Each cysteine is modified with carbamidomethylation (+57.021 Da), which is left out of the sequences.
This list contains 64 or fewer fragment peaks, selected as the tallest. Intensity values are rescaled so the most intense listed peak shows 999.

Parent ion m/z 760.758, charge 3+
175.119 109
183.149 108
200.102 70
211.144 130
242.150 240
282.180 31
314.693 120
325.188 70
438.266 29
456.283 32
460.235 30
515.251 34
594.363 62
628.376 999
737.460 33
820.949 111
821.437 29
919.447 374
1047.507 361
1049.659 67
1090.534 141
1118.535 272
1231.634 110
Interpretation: LGALTPLALAQLAQCMPGTVVR
ID confidence: high
PTMs: only the fixed ones
Chemical formula: C100H174N28O28S2
Theoretical neutral mass: 2279.2494 Da
Protein's organism: Pseudomonas putida
Peak identities: 175.119 -> y1, 183.149 -> internal PL-CO, 200.102 -> internal AQ, 211.144 -> internal PL, 242.150 -> b3, 282.180 -> internal PLA, 314.693 -> y6++, 438.266 -> b5-H2O, 456.283 -> b5, 460.235 -> y8++, 515.251 -> y9-H2O++, 594.363 -> internal PLALAQ, 628.376 -> y6, 737.460 -> b8, 919.447 -> y8, 1047.507 -> y9, 1118.535 -> y10, 1231.634 -> y11

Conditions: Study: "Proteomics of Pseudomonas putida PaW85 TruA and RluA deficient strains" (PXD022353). The biological material was derived from Pseudomonas putida KT2440. Recorded for this sample: strain: PaW85 (KT2440 isogenic); material: whole cells; genotype: rluA deletion; medium: M9 glucose + casamino acids; time: mid-log phase. The digestion used trypsin. Instrument = LTQ Orbitrap XL.